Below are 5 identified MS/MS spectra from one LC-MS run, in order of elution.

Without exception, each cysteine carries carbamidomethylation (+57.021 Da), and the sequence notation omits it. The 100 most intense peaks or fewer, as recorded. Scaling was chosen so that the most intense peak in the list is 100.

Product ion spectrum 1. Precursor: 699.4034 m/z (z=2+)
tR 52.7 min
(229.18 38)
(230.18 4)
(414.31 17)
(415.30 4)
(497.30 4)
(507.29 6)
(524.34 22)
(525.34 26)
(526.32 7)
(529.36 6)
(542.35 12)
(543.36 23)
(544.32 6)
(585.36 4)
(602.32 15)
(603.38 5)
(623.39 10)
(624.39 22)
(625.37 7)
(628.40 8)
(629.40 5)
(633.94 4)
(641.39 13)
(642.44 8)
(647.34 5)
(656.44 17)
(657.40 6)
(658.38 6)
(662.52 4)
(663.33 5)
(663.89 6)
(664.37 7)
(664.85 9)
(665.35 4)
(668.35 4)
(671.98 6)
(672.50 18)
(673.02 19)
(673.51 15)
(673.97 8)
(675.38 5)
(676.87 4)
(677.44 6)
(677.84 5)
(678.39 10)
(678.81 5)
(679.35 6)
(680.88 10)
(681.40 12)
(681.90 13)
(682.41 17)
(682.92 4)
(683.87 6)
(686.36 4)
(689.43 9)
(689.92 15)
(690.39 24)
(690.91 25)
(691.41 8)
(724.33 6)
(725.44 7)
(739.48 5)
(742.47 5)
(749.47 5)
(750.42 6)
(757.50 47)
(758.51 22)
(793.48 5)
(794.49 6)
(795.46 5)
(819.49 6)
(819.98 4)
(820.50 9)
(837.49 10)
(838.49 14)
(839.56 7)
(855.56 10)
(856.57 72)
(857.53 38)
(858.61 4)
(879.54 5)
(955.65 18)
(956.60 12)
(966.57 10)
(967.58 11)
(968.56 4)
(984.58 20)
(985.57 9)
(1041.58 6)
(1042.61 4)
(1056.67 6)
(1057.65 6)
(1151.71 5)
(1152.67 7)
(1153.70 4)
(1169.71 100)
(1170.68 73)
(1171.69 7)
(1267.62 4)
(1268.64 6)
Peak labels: 1169.71 -> b(12); 1170.68 -> y(11); 856.57 -> y(8); 757.50 -> y(7); 229.18 -> y(2); 857.53 -> y(8)+i; 525.34 -> b(6)-NH3 or y(5)-H2O; 690.39 -> prec-H2O²⁺; 543.36 -> y(5); 524.34 -> b(6)-H2O; 624.39 -> b(7)-NH3; 758.51 -> y(7)+i; 984.58 -> b(10); 955.65 -> y(9); 414.31 -> y(4); 656.44 -> y(6); 838.49 -> b(9)-NH3; 641.39 -> b(7); 542.35 -> b(6); 956.60 -> y(9)+i; 967.58 -> b(10)-NH3; 855.56 -> b(9); 623.39 -> b(7)-H2O; 966.57 -> b(10)-H2O; 837.49 -> b(9)-H2O; 985.57 -> b(10)+i; 1171.69 -> y(11)+i; 625.37 -> b(7)-NH3+i; 725.44 -> b(8)-NH3; 1041.58 -> b(11); 544.32 -> y(5)+i; 657.40 -> y(6)+i; 1056.67 -> y(10); 742.47 -> b(8); 1151.71 -> b(12)-H2O; 739.48 -> y(7)-H2O; 968.56 -> b(10)-NH3+i; 1042.61 -> b(11)+i
Best hit: LGGNTVVTLEGKPL, 0.99
Formula: C62H108N16O20
Calculated mass: 1396.7926 Da
Residues whose order the peaks leave open: L1-G3, P13-L14

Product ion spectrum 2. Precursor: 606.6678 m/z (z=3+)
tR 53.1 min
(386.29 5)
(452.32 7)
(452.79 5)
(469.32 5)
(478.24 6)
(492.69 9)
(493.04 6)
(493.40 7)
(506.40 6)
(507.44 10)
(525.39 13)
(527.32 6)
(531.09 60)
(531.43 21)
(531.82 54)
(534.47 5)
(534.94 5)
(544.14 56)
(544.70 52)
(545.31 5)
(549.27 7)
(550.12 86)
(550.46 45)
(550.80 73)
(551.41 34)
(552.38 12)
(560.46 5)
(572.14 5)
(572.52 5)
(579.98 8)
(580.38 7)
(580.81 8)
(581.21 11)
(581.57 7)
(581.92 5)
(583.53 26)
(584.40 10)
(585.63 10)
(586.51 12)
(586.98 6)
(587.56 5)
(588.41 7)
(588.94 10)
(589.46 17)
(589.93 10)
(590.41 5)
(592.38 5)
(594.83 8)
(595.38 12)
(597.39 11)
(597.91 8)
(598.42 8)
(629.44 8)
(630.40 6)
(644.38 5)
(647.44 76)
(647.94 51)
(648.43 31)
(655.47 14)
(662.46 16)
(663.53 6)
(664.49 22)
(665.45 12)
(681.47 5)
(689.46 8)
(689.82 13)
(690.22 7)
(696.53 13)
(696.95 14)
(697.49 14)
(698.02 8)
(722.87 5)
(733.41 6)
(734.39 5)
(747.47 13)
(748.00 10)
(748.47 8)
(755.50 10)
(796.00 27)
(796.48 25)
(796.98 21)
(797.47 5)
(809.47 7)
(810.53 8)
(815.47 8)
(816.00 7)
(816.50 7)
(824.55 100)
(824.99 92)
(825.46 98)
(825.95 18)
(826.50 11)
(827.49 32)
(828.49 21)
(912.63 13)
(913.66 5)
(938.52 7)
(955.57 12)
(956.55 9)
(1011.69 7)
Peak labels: 824.55 -> y(17)²⁺; 550.12 -> y(17)³⁺; 647.44 -> y(13)²⁺; 531.09 -> y(16)³⁺; 796.00 -> y(16)²⁺; 696.95 -> y(14)²⁺ or b(15)²⁺; 525.39 -> b(6); 747.47 -> y(15)²⁺; 589.93 -> b(13)²⁺ or y(12)-H2O²⁺; 755.50 -> y(7); 527.32 -> y(5); 733.41 -> b(8)-H2O
Best hit: GLGPTVPELGAADLTAHAK, 0.99
Formula: C80H132N22O26
Calculated mass: 1816.9683 Da
Residues whose order the peaks leave open: G1-L2, T5-V6, P7-A12, D13-L14, T15-K19

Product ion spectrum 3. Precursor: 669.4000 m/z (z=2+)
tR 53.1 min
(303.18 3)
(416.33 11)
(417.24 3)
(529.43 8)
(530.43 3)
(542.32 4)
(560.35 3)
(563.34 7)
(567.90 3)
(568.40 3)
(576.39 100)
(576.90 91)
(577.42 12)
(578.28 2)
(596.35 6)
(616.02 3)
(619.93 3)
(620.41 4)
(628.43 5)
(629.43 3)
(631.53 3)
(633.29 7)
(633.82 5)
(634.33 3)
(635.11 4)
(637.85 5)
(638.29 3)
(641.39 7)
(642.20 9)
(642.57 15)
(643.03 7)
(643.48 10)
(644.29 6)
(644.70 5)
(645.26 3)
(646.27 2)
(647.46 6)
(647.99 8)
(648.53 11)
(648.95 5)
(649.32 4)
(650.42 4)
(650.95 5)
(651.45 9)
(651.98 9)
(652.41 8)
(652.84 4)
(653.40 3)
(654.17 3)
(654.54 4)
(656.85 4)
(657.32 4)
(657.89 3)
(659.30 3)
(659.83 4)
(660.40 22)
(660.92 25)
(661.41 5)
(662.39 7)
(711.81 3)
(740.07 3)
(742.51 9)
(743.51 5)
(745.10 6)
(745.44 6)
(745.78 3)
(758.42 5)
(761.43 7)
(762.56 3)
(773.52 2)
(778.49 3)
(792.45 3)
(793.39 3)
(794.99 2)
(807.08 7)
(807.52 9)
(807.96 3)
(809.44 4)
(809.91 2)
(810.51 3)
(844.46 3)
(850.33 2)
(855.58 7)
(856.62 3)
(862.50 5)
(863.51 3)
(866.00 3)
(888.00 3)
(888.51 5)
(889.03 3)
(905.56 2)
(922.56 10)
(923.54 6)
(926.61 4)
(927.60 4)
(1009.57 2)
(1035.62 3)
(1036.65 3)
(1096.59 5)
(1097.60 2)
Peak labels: 576.39 -> y(10)²⁺; 660.40 -> prec-H2O²⁺; 416.33 -> y(3); 922.56 -> b(9); 742.51 -> y(6); 529.43 -> y(4); 855.58 -> y(7); 923.54 -> b(9)+i; 596.35 -> b(6); 743.51 -> y(6)+i; 628.43 -> y(5); 809.44 -> b(8); 926.61 -> y(8); 1035.62 -> b(10); 792.45 -> b(8)-NH3; 530.43 -> y(4)+i; 856.62 -> y(7)+i; 417.24 -> y(3)+i; 303.18 -> y(2); 905.56 -> b(9)-NH3
Best hit: VSPQALNVIIQR, 0.99
Formula: C59H104N18O17
Calculated mass: 1336.7827 Da
Residues whose order the peaks leave open: V1-S2, P3-Q4, Q11-R12

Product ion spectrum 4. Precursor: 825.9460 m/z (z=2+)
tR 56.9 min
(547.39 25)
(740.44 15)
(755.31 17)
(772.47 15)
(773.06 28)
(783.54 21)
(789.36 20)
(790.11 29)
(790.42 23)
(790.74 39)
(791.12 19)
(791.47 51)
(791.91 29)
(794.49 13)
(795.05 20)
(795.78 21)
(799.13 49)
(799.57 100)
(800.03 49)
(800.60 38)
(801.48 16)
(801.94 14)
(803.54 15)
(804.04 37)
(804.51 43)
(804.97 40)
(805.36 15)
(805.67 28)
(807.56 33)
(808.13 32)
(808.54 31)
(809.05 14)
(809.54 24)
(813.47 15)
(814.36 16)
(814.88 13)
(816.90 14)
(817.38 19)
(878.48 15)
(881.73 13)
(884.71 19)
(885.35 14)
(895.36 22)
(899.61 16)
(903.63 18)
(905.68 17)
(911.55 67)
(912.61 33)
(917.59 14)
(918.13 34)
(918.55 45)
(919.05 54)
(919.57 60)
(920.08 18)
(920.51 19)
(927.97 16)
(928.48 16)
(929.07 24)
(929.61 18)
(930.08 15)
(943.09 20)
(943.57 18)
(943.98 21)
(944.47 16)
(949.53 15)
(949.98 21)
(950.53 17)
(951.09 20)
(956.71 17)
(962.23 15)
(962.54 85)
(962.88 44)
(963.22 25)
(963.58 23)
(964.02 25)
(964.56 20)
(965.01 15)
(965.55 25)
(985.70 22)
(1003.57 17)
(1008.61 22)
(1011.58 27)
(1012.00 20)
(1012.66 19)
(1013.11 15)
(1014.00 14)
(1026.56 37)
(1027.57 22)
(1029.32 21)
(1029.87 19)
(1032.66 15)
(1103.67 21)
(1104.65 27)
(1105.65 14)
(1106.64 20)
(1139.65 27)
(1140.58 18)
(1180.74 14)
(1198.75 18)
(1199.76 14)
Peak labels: 911.55 -> y(9); 1026.56 -> y(10); 912.61 -> y(9)+i; 1139.65 -> y(11); 1027.57 -> y(10)+i; 1140.58 -> y(11)+i; 950.53 -> b(9); 814.36 -> y(8); 740.44 -> b(7); 816.90 -> prec-H2O²⁺
Best hit: GLDIILDPLGGSDTHK, 0.90
Formula: C72H119N19O25
Calculated mass: 1649.8625 Da
Residues whose order the peaks leave open: G1-I5, G10-K16

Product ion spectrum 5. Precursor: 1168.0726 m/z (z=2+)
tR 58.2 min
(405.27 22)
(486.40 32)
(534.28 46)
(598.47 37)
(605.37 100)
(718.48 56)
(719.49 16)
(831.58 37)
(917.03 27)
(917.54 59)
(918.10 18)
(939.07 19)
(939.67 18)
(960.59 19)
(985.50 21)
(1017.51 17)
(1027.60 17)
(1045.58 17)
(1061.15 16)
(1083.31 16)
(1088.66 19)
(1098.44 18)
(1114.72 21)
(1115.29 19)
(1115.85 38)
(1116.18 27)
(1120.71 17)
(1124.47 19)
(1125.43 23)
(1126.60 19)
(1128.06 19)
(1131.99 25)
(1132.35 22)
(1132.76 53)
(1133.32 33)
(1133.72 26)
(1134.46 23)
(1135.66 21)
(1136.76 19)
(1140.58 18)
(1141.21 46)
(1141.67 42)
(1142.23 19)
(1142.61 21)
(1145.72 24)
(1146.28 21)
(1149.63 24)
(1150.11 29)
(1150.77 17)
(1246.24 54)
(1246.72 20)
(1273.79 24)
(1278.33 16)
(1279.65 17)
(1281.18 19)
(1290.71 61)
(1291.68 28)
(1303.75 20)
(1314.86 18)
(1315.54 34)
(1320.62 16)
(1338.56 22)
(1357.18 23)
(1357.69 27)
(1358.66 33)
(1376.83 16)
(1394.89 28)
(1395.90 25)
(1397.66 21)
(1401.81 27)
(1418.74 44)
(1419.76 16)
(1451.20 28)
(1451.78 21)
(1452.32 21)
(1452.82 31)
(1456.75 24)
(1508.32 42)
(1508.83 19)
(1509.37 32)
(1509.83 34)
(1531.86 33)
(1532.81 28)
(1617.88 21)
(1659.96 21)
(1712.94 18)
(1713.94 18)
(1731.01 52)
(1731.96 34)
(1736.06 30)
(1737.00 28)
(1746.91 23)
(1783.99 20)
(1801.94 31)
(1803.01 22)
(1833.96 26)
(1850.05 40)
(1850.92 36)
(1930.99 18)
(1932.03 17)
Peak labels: 605.37 -> y(5); 1290.71 -> y(11); 917.54 -> b(9); 718.48 -> y(6); 1731.01 -> b(16); 534.28 -> y(4); 1418.74 -> y(12); 831.58 -> y(7); 1731.96 -> b(16)+i; 1358.66 -> b(13)-NH3; 1531.86 -> y(13); 1801.94 -> b(17); 1291.68 -> y(11)+i; 1532.81 -> y(13)+i; 1357.69 -> b(13)-H2O; 1833.96 -> y(16); 1746.91 -> y(15); 405.27 -> y(3); 1803.01 -> b(17)+i; 1617.88 -> b(15); 1659.96 -> y(14); 1783.99 -> b(17)-H2O; 1088.66 -> y(9); 960.59 -> y(8); 1712.94 -> b(16)-H2O; 1930.99 -> b(18); 1932.03 -> b(18)+i; 1045.58 -> b(10); 1027.60 -> b(10)-H2O; 1061.15 -> y(19)²⁺; 1419.76 -> y(12)+i; 719.49 -> y(6)+i
Best hit: DVSSLSSQLQDSQELLAEETR, 0.99
Formula: C95H159N27O41
Calculated mass: 2334.1187 Da
Residues whose order the peaks leave open: D1-V2, S3-L5, D11-S12, E19-R21

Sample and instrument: The study examines how chronic exposure to low-dose ionizing radiation changes the whole-body proteome of medaka fish. Fish were exposed for 190 days to one of three dose rates (2.25, 21.01 or 204.3 mGy/day), and whole-body proteomes were analysed. The sample: organism: Oryzias latipes; material: whole body. Proteolysis was carried out with trypsin. Fragments were measured at unit resolution, so match them within 0.5 m/z.